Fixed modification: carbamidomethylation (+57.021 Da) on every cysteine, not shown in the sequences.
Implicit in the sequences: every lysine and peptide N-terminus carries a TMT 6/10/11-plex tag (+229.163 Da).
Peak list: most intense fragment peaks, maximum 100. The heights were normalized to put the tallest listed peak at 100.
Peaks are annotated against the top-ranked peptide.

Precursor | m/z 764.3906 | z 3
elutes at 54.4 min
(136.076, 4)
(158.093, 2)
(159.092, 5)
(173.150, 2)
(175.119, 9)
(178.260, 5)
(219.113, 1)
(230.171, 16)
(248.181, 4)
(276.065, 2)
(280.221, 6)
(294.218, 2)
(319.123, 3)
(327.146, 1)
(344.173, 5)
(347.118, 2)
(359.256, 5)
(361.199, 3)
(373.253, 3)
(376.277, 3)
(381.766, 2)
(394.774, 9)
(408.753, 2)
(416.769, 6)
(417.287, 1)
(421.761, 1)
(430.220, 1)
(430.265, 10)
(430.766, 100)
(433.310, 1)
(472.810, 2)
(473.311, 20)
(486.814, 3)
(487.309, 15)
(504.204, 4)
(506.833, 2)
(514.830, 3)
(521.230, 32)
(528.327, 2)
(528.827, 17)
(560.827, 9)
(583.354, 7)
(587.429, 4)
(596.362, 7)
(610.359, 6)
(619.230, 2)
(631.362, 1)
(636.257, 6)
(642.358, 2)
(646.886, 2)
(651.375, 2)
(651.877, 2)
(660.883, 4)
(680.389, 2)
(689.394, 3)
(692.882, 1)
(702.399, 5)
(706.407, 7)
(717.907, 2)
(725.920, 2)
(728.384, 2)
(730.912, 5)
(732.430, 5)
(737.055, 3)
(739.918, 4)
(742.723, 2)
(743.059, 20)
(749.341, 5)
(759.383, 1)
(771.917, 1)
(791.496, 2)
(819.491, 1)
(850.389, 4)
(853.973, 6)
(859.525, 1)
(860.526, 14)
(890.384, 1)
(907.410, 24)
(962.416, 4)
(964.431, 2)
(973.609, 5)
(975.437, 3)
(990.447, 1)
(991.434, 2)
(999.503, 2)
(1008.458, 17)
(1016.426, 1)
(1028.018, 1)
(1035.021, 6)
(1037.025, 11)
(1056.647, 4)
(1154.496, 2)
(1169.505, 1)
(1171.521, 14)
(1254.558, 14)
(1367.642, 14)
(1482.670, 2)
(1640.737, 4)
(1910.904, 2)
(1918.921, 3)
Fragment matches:
- imm(Y), 136.076
- y1-NH3, 158.093
- imm(W), 159.092
- y1, 175.119
- whole tag, 230.171
- int(DC), 276.065
- b1 2+, 294.218
- int(CW-CO), 319.123
- y2-NH3, 344.173
- int(CW), 347.118
- y2, 361.199
- b3 2+, 373.253
- b4-H2O 2+, 421.761
- b4 2+, 430.766
- b5 2+, 487.309
- y3-NH3, 504.204
- y3, 521.230
- b6 2+, 560.827
- b1, 587.429
- y4-NH3, 619.230
- y4, 636.257
- b7 2+, 642.358
- b8 2+, 692.882
- p-CH4SO 3+, 743.059
- y5, 749.341
- b10 2+, 771.917
- y6, 850.389
- b4, 860.526
- y7-NH3, 890.384
- y7, 907.410
- b5, 973.609
- y8-H2O, 990.447
- y8-NH3, 991.434
- y8, 1008.458
- b6-CH4SO, 1056.647
- y9-NH3, 1154.496
- y9, 1171.521
- y10-CH4SO, 1254.558
- y11-CH4SO, 1367.642
- y12-CH4SO, 1482.670
- y14-CH4SO, 1640.737
Candidates: {"KGTDIM[Oxidation]YTGTIDCWR": "99%"}
Molecular formula: C94[13C]8H161N23[15N]2O30S2
Monoisotopic mass: 2290.1492 Da
Precursor mass error: +0.3 ppm
Intensity explained: 63%
Backbone bonds with an ion: 13 of 14
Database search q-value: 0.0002
Measured neutral mass: 2290.150 Da

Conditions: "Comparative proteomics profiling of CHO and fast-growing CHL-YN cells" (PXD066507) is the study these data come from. The biological material was derived from Cricetulus griseus. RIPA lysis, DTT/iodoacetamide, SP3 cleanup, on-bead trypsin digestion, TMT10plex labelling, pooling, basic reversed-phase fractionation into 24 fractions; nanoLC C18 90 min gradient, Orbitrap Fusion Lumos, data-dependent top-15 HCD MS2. Experimental condition: tmt channels: CHO-K1-IgG cells, CHL-YN-IgG cells, lung tissue (triplicates); fraction: 12. The digest was prepared with trypsin. Mass spectrometer: Orbitrap Fusion Lumos. Fragmentation method: HCD.